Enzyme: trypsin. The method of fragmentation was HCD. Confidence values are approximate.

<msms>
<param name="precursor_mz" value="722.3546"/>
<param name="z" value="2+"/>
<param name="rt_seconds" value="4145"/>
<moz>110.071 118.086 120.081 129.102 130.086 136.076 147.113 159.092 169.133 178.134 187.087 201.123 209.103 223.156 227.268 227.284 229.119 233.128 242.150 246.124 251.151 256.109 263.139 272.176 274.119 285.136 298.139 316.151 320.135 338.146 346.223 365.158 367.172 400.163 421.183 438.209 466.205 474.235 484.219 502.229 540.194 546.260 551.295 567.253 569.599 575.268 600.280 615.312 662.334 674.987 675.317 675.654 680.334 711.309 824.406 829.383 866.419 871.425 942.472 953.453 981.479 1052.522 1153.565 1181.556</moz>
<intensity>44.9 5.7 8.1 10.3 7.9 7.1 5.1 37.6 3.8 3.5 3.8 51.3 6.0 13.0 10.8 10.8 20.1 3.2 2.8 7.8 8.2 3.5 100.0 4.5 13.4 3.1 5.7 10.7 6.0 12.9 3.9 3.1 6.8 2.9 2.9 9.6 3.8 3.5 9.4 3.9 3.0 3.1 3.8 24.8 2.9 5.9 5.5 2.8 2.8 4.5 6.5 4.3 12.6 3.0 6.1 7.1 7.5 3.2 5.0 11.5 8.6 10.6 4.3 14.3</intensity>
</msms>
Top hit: DLSWITQHAEPF - high
Modifications: none
Chemical formula: C67H94N16O20
Bond coverage: 8 of 11
Neutral mass: 1442.695 Da
Termini: one end was not made by the enzyme
Marked peaks:
m/z 110.071: Imm-H
m/z 120.081: Imm-F
m/z 159.092: Imm-W
m/z 201.123: a2
m/z 209.103: internal HA
m/z 229.119: b2
m/z 246.124: internal SW-CO
m/z 256.109: internal SW-H2O
m/z 263.139: y2
m/z 274.119: internal SW
m/z 298.139: b3-H2O
m/z 316.151: b3
m/z 320.135: internal HAE-H2O
m/z 338.146: internal HAE
m/z 367.172: internal TQH
m/z 438.209: internal TQHA
m/z 466.205: internal QHAE
m/z 474.235: a4
m/z 484.219: b4-H2O
m/z 502.229: b4
m/z 600.280: y5
m/z 615.312: b5
m/z 711.309: y6-NH3
m/z 829.383: y7
m/z 942.472: y8
m/z 981.479: b8
m/z 1052.522: b9
m/z 1153.565: a10
m/z 1181.556: b10